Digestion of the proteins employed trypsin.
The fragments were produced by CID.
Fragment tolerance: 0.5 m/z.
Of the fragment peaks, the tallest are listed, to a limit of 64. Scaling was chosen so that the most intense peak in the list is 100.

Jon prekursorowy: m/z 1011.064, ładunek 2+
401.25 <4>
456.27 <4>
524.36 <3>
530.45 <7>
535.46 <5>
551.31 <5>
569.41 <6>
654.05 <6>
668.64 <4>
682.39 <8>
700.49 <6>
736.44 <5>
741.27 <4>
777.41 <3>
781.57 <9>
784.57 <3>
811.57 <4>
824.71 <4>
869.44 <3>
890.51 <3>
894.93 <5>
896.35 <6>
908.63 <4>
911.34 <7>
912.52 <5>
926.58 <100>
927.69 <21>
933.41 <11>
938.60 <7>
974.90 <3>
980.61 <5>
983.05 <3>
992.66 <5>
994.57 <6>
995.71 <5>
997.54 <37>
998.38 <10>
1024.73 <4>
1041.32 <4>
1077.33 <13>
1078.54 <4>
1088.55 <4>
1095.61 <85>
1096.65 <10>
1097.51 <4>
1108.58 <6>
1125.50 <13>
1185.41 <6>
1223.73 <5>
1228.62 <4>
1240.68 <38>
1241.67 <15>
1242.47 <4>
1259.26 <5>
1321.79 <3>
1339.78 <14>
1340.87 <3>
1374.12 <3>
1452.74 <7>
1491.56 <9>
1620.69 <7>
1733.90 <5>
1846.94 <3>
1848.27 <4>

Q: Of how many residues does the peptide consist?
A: Residues: 18.

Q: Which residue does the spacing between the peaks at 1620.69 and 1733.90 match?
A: Observed 113.21, residue mass 113.08, matched to leucine or isoleucine (L/I).

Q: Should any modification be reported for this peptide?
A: No, nothing to report.

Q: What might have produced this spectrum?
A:
1. VIIDQIVDQAPEGLELLR (confidence 0.99)

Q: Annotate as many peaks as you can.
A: y3 401.25; y4 530.45; y6 700.49; y8 926.58; y9 997.54; y10 1125.50; y11 1240.68; y12 1339.78; y13 1452.74; b5 569.41; b6 682.39; b7 781.57; b9 1024.73; b10 1095.61; b14 1491.56; b15 1620.69; b16 1733.90; b17 1846.94; y7-H2O 811.57; y8-H2O 908.63; y9-NH3 980.61; y10-NH3 1108.58; y11-NH3 1223.73; b5-H2O 551.31; y8 iso1 927.69; y9 iso1 998.38; b10 iso1 1096.65; y11 iso1 1241.67; y12 iso1 1340.87

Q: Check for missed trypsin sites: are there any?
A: No site was missed.

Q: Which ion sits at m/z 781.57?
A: m/z 781.57, ion b7, the first 7 residues (VIIDQIV), charge 1+.

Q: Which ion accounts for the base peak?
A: Ion y8 is the peak at m/z 926.58: the last 8 residues (PEGLELLR), charge 1+.

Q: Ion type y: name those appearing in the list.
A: y3, y4, y6, y8, y9, y10, y11, y12 and y13.